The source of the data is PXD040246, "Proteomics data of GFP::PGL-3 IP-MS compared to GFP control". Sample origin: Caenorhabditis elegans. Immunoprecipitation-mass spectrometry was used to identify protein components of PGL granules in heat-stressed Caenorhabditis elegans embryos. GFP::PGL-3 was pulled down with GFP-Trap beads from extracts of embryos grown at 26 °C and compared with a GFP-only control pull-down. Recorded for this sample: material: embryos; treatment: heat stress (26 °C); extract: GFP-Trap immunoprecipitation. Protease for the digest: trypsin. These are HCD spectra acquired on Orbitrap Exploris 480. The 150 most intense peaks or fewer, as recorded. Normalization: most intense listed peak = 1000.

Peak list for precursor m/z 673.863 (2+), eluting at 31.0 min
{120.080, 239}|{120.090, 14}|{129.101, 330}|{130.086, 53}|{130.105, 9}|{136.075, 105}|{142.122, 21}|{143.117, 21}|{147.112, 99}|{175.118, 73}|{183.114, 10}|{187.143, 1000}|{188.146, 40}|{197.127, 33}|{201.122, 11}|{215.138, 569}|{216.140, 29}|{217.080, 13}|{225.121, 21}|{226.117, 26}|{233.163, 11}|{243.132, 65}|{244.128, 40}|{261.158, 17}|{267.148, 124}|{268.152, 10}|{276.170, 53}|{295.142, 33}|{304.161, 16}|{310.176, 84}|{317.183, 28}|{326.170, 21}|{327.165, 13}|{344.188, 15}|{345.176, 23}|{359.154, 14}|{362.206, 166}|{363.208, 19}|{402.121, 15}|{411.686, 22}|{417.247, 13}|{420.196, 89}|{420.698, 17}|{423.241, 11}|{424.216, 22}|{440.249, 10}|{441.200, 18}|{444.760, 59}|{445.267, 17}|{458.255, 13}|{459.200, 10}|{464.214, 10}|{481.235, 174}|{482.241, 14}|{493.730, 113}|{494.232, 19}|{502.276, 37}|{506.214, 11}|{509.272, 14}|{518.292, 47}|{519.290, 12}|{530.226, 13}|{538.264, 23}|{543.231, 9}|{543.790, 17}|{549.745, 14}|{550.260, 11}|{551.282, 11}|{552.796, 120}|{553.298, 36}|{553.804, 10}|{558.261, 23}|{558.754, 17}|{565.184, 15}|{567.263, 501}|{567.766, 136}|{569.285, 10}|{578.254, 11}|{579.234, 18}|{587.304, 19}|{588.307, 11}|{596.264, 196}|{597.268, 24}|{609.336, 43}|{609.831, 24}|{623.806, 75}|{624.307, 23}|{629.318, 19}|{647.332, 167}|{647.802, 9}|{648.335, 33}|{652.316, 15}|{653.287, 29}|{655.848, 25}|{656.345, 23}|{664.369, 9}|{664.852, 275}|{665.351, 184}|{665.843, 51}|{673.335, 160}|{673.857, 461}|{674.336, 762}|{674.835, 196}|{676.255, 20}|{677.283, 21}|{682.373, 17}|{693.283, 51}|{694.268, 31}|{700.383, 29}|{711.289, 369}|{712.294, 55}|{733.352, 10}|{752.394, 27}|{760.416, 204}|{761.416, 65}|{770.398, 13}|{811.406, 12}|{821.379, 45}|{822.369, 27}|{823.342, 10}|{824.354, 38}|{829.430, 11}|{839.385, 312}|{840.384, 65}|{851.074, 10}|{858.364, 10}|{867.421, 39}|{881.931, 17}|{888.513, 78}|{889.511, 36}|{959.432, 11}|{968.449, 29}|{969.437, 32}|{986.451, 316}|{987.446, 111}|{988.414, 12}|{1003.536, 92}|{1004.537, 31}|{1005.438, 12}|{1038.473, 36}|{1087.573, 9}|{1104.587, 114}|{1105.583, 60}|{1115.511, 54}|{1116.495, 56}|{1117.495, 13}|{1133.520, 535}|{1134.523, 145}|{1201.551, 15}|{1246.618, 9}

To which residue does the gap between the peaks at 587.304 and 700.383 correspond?
Gap: 113.079 | Match: leucine or isoleucine (L/I) | Residue mass: 113.084

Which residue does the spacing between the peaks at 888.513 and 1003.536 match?
Taking the difference yields 115.023, in agreement with aspartate (D), residue mass 115.027.

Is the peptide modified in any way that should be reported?
None.

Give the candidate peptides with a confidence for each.
ELTDKIETLER
Probability: 0.99
Lower-ranked matches: -

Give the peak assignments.
y1 = 175.118, y2 = 304.161, y3 = 417.247, y4 = 518.292, y5 = 647.332, y6 = 760.416, y7 = 888.513, y7²⁺ = 444.760, y8 = 1003.536, y8²⁺ = 502.276, y9 = 1104.587, y9²⁺ = 552.796, y10²⁺ = 609.336, b2 = 243.132, b3 = 344.188, b4 = 459.200, b5 = 587.304, b6 = 700.383, b7 = 829.430, y5-H2O = 629.318, y9-NH3 = 1087.573, y9-H2O²⁺ = 543.790, b2-H2O = 225.121, b3-H2O = 326.170, b4-H2O = 441.200, b5-H2O = 569.285, b6-H2O = 682.373, b7-H2O = 811.406, a2 = 215.138, precursor-H2O²⁺ = 664.852, precursor²⁺ = 673.857, internal-TDK-H2O = 327.165, internal-TDK = 345.176, a2+i = 216.140, y9²⁺+i = 553.298, y9²⁺+2i = 553.804, b5+i = 588.307, y5+i = 648.335, precursor-H2O²⁺+i = 665.351, y6+i = 761.416, y7+i = 889.511, y8+i = 1004.537, y9+i = 1105.583

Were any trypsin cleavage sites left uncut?
No cut occurred after K5, so the count is 1.